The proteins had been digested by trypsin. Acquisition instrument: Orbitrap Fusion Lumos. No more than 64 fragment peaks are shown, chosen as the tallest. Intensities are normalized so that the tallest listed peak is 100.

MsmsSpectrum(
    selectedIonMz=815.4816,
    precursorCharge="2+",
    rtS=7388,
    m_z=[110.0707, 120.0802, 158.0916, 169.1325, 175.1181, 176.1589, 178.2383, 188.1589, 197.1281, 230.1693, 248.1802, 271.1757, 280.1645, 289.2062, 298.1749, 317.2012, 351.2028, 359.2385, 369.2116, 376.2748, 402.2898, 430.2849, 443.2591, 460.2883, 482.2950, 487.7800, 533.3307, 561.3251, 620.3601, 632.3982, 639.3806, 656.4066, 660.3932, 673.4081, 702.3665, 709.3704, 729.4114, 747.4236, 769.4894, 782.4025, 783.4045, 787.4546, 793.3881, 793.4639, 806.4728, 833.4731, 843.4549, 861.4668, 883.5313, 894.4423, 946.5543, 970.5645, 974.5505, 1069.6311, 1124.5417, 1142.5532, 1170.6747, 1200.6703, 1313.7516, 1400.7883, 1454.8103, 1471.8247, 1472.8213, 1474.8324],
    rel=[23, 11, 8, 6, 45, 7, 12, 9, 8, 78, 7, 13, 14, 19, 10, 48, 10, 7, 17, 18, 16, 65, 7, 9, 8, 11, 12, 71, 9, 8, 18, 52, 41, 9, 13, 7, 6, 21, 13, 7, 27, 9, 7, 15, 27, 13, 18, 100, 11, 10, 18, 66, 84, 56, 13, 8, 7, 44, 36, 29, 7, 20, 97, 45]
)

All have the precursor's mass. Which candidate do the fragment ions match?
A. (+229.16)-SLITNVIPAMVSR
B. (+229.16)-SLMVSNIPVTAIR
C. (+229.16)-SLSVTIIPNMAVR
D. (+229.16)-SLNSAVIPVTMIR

B, sequence (+229.16)-SLMVSNIPVTAIR.

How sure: 99%
Marked peaks: 175.1181 (y1) | 359.2385 (y3) | 460.2883 (y4) | 656.4066 (y6) | 769.4894 (y7) | 883.5313 (y8) | 970.5645 (y9) | 1069.6311 (y10) | 1200.6703 (y11) | 1313.7516 (y12) | 317.2012 (b1) | 430.2849 (b2) | 561.3251 (b3) | 660.3932 (b4) | 747.4236 (b5) | 861.4668 (b6) | 974.5505 (b7) | 1170.6747 (b9) | 158.0916 (y1-NH3) | 271.1757 (y2-NH3) | 443.2591 (y4-NH3) | 639.3806 (y6-NH3) | 729.4114 (b5-H2O) | 843.4549 (b6-H2O) | 289.2062 (a1) | 402.2898 (a2) | 533.3307 (a3) | 632.3982 (a4) | 833.4731 (a6) | 946.5543 (a7) | 806.4728 (precursor-H2O++) | 169.1325 (int PV-CO) | 197.1281 (int PV) | 280.1645 (int PVT-H2O) | 298.1749 (int PVT) | 369.2116 (int PVTA) | 482.2950 (int PVTAI) | 230.1693 (whole tag)